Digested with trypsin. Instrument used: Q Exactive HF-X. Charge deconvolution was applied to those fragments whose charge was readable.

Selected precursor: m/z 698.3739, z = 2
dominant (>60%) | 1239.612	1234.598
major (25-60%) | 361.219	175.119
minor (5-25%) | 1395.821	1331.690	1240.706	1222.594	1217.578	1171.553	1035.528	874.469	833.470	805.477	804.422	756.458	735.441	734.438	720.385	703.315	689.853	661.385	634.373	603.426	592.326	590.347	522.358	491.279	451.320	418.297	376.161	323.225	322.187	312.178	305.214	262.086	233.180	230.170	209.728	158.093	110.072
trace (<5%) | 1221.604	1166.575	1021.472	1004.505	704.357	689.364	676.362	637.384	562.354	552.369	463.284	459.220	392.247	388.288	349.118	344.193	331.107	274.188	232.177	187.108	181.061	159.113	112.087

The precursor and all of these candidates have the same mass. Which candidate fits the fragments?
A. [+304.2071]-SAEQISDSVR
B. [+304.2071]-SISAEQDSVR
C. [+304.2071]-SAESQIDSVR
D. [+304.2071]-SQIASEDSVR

Answer: A, [+304.2071]-SAEQISDSVR.

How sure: 99%
Explained peaks:
361.219,y3
175.119,y1
720.385,b4
305.214,intact tag
804.422,y7
158.093,y1-NH3
592.326,b3
833.470,b5
1035.528,b7
805.477,a5
392.247,b1
463.284,b2
676.362,y6
112.087,imm(R-NH3)
274.188,y2
689.364,precursor-H2O++
1004.505,y9
344.193,y3-NH3
459.220,y4-NH3